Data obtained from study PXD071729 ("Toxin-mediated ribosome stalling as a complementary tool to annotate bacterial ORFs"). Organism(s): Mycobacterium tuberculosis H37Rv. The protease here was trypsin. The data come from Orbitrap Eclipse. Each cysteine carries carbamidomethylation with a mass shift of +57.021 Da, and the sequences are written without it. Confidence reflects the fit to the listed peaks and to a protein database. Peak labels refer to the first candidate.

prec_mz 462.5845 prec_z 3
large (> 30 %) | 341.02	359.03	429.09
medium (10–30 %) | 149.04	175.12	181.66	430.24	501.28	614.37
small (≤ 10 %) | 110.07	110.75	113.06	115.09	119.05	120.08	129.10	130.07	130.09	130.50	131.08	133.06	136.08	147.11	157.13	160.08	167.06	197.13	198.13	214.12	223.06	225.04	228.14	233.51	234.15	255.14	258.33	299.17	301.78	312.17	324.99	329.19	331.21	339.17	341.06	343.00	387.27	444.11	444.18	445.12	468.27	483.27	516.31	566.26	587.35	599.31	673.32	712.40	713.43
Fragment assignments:
mz,ion
175.12,y1
329.19,y3
430.24,y4
501.28,y5
614.37,y6
713.43,y7
673.32,b7
255.14,y2-NH3
312.17,y3-NH3
483.27,y5-H2O
299.17,y6-NH3 2+
131.08,a2
Top hit: ASTDLNAVLATGPR, probability 0.90
Elemental formula: C58H100N18O21; Calculated monoisotopic mass: 1384.7310 Da; Matched intensity: 18%; Cleavages seen: 6 of 13; Source protein: 2,4-diaminopentanoate dehydrogenase C-terminal domain-containing protein (Rv0926c, I6WZS8); Protein positions: 58-71; Organism: Mycobacterium tuberculosis